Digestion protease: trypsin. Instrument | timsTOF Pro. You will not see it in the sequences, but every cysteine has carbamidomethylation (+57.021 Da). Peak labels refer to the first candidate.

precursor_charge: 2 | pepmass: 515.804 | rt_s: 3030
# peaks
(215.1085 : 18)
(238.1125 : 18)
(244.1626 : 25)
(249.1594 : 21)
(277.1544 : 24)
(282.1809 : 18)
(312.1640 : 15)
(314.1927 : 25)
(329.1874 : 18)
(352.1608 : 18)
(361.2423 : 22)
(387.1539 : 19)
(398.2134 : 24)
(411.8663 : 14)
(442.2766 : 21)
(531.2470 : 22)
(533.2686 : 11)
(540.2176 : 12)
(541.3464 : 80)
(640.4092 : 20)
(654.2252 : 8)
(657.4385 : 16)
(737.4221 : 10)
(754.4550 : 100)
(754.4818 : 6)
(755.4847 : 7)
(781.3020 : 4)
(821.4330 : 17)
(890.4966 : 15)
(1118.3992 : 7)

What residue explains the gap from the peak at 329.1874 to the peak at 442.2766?
Delta = 113.0892; match: leucine or isoleucine (L/I) (residue mass 113.0841).

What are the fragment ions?
mz,ion
249.1594,a2
277.1544,b2
312.1640,y3-NH3
329.1874,y3
442.2766,y4
541.3464,y5
640.4092,y6
737.4221,y7-NH3
754.4550,y7

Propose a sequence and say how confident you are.
YINVVIPGR
Confidence: high
Other candidates: -

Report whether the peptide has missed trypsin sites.
No missed sites.